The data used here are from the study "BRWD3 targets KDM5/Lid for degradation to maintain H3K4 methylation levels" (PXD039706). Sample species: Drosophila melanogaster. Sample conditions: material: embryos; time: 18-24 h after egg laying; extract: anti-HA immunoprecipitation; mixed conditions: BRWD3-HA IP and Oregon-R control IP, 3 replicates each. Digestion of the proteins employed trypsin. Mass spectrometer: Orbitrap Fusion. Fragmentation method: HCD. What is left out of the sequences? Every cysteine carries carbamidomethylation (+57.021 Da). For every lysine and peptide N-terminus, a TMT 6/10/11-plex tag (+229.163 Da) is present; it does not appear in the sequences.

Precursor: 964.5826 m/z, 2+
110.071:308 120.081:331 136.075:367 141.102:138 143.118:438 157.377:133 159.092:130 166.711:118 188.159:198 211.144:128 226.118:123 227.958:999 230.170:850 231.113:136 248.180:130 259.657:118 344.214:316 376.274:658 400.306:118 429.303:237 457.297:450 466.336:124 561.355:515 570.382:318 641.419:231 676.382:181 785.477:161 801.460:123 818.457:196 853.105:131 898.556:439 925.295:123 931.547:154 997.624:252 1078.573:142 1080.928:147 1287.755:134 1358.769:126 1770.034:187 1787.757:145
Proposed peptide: NLIASGLVLAADGQK
Match confidence: 99%
Close rivals: nothing close
Modifications: only the fixed ones; Error: -0.1 ppm; Intensity explained: 51%; Cleavages seen: 11 of 14; From protein: Isoleucine--tRNA ligase, cytoplasmic (IleRS, Q8MSW0); Position in protein: 596-610; Order not fixed by the main ion series: S5-G6, G13-Q14
Marked peaks:
ion	m/z
y1	376.274
y3	561.355
y4	676.382
y6	818.457
y7	931.547
y11	1287.755
y12	1358.769
b1	344.214
b2	457.297
b3	570.382
b4	641.419
b6	785.477
b7	898.556
b8	997.624
a2	429.303
whole tag	230.170